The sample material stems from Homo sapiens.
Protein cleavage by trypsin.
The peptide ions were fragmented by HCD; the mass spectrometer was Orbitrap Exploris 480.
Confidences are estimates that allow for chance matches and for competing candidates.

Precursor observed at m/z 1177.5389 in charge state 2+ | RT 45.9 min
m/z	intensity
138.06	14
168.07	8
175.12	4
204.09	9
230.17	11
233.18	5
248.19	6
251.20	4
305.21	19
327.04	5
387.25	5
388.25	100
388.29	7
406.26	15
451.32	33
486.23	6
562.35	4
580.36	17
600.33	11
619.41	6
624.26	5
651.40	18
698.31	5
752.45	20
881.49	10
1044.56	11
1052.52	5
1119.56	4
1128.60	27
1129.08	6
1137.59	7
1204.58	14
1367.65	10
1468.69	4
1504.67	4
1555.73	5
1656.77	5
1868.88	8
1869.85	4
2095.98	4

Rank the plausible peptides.
  (tmtpro)-T(ph)PDTSTYC(cam)YETAEK(tmtpro) | 99%

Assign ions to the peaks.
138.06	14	n/a
168.07	8	n/a
175.12	4	n/a
204.09	9	n/a
230.17	11	n/a
233.18	5	n/a
248.19	6	n/a
251.20	4	n/a
305.21	19	intact tag
327.04	5	n/a
387.25	5	n/a
388.25	100	n/a
388.29	7	n/a
406.26	15	n/a
451.32	33	y1
486.23	6	b1
562.35	4	y2-H2O
580.36	17	y2
600.33	11	b3-H3PO4
619.41	6	n/a
624.26	5	n/a
651.40	18	y3
698.31	5	b3
752.45	20	y4
881.49	10	y5
1044.56	11	y6
1052.52	5	b7-H3PO4
1119.56	4	n/a
1128.60	27	n/a
1129.08	6	n/a
1137.59	7	n/a
1204.58	14	y7
1367.65	10	y8
1468.69	4	y9
1504.67	4	b10-H3PO4
1555.73	5	y10
1656.77	5	y11
1868.88	8	n/a
1869.85	4	n/a
2095.98	4	n/a

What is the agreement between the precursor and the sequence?
That is an error of -2.1 ppm, since the calculated m/z is 1177.5414.

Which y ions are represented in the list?
y1, y2, y3, y4, y5, y6, y7, y8, y9, y10 and y11.